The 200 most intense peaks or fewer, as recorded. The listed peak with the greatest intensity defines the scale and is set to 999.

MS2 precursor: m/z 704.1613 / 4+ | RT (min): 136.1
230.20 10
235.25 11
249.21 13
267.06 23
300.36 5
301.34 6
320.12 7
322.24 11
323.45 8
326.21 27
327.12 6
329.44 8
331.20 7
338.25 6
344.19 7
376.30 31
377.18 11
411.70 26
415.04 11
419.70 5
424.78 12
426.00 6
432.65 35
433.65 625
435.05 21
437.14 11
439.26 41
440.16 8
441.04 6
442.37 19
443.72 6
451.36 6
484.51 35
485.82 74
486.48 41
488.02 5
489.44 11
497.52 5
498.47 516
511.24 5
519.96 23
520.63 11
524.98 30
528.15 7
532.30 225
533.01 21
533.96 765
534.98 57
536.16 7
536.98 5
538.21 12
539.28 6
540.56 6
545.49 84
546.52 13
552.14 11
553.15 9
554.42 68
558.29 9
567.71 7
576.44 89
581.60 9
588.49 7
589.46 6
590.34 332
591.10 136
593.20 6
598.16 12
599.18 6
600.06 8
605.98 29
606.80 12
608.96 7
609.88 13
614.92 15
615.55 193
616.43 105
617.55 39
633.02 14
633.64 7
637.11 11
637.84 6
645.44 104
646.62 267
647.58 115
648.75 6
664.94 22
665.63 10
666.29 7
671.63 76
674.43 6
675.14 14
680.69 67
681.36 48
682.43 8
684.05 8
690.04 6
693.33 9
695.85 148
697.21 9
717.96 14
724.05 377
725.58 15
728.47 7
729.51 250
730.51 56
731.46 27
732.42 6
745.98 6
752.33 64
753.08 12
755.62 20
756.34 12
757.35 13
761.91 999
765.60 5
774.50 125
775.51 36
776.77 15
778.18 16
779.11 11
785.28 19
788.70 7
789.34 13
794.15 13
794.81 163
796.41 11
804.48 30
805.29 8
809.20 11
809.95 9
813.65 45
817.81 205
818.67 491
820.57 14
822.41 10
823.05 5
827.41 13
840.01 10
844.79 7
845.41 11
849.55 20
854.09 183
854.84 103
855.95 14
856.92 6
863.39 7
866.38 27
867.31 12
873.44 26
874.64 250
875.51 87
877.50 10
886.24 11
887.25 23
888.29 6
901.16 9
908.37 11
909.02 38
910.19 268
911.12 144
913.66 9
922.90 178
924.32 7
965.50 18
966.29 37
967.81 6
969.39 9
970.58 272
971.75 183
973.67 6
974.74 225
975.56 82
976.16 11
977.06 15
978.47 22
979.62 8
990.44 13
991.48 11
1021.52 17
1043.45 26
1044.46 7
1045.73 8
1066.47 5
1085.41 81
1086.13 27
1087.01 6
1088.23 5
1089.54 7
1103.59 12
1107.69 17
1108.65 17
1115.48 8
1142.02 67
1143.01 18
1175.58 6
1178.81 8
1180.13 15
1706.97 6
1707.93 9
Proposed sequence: [TMT6plex]-TLTAIHEAILDDIAHPVEIVGK[TMT6plex]
Est. probability: 99%
Mods: a TMT 6/10/11-plex tag on the N-terminus and a TMT 6/10/11-plex tag on K22
Chemical formula: C122[13C]8H215N29[15N]2O37
Mass error: +2.0 ppm
Neutral mass: 2812.616 Da
Annotated peaks: 376.30 = y(1) | 377.18 = y(1)+i | 433.65 = b(6)²⁺ | 485.82 = y(7)²⁺ | 498.47 = b(7)²⁺ | 532.30 = y(3) | 533.96 = b(8)²⁺ | 554.42 = y(8)²⁺ | 590.34 = b(9)²⁺ | 615.55 = b(15)³⁺ | 645.44 = y(4) | 646.62 = y(10)²⁺ | 724.05 = b(18)³⁺ | 729.51 = b(5) | 730.51 = b(5)+i | 761.91 = b(12)²⁺ or y(12)²⁺ | 774.50 = y(5) | 775.51 = y(5)+i | 794.81 = b(20)³⁺ | 818.67 = b(13)²⁺ | 854.09 = b(14)²⁺ | 873.44 = y(6) | 874.64 = y(14)²⁺ | 910.19 = y(15)²⁺ | 922.90 = b(15)²⁺ | 970.58 = y(7) | 971.75 = y(7)+i | 974.74 = y(16)²⁺ | 1085.41 = b(18)²⁺

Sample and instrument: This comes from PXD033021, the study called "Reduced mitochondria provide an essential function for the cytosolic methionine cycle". Organism: Paratrimastix pyriformis. Sample details: material: cells; tmt channels: differential centrifugation subcellular fractions (LOPIT). Proteins were subjected to digestion with trypsin. Spectra from Orbitrap Fusion, fragmentation method CID. Fragment masses are of low resolution, good to about 0.5 m/z.